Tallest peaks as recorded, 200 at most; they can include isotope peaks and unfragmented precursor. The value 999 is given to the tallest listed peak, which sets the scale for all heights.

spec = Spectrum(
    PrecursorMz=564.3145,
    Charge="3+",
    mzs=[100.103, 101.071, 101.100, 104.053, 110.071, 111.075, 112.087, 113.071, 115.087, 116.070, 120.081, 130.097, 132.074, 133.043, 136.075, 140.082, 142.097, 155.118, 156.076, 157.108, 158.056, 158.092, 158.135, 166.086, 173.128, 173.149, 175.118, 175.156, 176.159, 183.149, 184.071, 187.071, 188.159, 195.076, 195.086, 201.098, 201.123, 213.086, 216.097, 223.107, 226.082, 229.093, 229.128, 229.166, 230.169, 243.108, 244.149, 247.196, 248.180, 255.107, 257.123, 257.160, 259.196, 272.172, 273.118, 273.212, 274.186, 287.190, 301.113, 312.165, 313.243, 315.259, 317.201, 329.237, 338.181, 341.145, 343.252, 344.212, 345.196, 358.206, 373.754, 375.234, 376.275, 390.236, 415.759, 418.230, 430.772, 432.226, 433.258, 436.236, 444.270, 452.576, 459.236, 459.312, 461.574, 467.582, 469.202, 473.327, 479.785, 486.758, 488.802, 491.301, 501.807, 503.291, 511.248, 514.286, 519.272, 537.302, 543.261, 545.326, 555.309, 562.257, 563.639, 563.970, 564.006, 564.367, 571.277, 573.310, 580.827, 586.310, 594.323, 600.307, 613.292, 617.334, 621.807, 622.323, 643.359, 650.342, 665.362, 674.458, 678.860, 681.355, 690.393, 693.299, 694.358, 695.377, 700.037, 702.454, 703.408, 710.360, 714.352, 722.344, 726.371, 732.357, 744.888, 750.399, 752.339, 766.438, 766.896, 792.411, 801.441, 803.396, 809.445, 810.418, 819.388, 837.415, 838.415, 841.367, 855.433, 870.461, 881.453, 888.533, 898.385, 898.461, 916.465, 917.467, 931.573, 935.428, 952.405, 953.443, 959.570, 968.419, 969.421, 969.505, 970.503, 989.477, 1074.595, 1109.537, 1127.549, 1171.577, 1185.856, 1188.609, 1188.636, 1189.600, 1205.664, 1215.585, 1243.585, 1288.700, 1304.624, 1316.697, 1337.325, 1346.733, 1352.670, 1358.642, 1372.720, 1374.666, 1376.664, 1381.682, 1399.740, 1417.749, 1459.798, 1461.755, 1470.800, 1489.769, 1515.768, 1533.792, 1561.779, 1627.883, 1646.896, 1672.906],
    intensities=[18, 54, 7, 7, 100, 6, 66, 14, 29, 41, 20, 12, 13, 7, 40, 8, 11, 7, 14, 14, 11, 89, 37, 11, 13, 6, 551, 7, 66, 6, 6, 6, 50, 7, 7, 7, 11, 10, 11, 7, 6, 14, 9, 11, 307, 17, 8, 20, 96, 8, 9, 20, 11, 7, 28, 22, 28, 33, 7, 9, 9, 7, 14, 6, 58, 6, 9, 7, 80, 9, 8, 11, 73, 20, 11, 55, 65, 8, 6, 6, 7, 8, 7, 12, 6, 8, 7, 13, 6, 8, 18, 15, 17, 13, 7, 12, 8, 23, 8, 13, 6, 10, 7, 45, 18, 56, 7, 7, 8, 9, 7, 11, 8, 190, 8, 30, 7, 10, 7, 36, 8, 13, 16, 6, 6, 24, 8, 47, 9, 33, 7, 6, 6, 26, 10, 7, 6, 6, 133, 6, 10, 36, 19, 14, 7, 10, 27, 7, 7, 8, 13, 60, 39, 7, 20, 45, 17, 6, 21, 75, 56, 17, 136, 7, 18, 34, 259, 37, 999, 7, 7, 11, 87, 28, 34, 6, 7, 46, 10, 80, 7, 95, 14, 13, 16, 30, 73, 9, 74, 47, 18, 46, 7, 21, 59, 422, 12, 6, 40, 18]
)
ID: [TMT6plex]-DK[TMT6plex]WADNQTVR
Confidence: confident
Could also be: n/a
PTMs: a TMT 6/10/11-plex tag on the N-terminus and a TMT 6/10/11-plex tag on K2
Molecular formula: C68[13C]8H121N19[15N]2O22
Theoretical neutral mass: 1689.9204 Da
Precursor mass error: +0.7 ppm
Share of listed intensity explained: 36%
Cleavages seen: 9 of 9
Protein's organism: Nematostella vectensis
Measured neutral mass: 1689.922 Da
Assigned peaks: 101.071 is imm(Q); 112.087 is imm(R-NH3); 157.108 is y1-H2O; 158.092 is y1-NH3; 175.118 is y1; 230.169 is cleaved tag; 257.160 is y2-NH3; 274.186 is y2; 301.113 is internal ADN; 317.201 is a1; 345.196 is b1; 358.206 is y3-NH3; 375.234 is y3; 503.291 is y4; 586.310 is b6-NH3²⁺; 600.307 is y5-NH3; 617.334 is y5; 650.342 is b7-NH3²⁺; 665.362 is y9-NH3²⁺; 674.458 is a2; 702.454 is b2; 714.352 is y6-H2O; 732.357 is y6; 750.399 is b9-NH3²⁺; 803.396 is y7; 888.533 is b3; 931.573 is a4; 959.570 is b4; 989.477 is y8; 1074.595 is b5; 1188.636 is b6; 1288.700 is a7; 1316.697 is b7; 1346.733 is y9; 1399.740 is b8-H2O; 1417.749 is b8

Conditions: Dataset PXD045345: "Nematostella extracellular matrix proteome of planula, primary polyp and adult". The sample material stems from Nematostella vectensis. Sample conditions: material: decellularized mesoglea (extracellular matrix). The protease here was trypsin. Spectrometer: Q Exactive.